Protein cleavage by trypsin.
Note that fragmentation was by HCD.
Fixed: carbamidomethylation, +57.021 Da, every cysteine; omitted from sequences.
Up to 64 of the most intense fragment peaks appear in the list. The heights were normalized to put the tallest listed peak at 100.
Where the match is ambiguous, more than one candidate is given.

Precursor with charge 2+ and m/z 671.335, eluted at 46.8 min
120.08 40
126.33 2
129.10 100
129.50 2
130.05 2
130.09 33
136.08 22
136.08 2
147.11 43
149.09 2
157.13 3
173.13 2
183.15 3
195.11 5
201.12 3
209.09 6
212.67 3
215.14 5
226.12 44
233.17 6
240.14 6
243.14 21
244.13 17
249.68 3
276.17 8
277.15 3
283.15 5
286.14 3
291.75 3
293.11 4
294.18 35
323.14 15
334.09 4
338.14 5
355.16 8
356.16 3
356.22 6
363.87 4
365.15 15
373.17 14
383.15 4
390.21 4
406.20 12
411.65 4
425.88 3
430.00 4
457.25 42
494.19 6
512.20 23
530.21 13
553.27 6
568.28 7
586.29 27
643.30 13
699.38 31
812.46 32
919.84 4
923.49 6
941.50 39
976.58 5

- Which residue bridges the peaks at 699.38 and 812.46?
  Gap 113.08: leucine or isoleucine (L/I), residue mass 113.08.

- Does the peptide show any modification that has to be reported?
  Yes, namely acetylation on the N-terminus.

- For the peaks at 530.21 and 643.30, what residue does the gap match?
  Observed difference: 113.09. Matching residue: leucine or isoleucine (L/I). Residue mass: 113.08.

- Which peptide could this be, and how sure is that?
  [Acetyl]-DDKELIEYFK
Estimated probability: 99%

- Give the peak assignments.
  120.08: immonium F
129.10: y1-18
130.05: a1
130.09: y1-17
136.08: immonium Y
147.11: y1
215.14: int(EL-28)
243.14: int(EL)
244.13: int(DK)
276.17: y2-18
277.15: y2-17
294.18: y2
356.22: int(ELI)
373.17: a3
406.20: int(IEY)
457.25: y3
512.20: b4-18
530.21: b4
553.27: int(IEYF)
568.28: y4-18
586.29: y4
643.30: b5
699.38: y5
812.46: y6
923.49: y7-18
941.50: y7

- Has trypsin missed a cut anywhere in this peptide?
  Cleavage did not occur after K3; the total is 1.

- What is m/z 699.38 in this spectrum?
  mz=699.38; ion=y5; description=the last 5 residues (IEYFK), charge 1+

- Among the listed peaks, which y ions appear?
  y1, y2, y3, y4, y5, y6 and y7.

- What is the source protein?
  Translation initiation factor eIF2B subunit alpha (EIF2B1, Q14232), residues 2 to 11.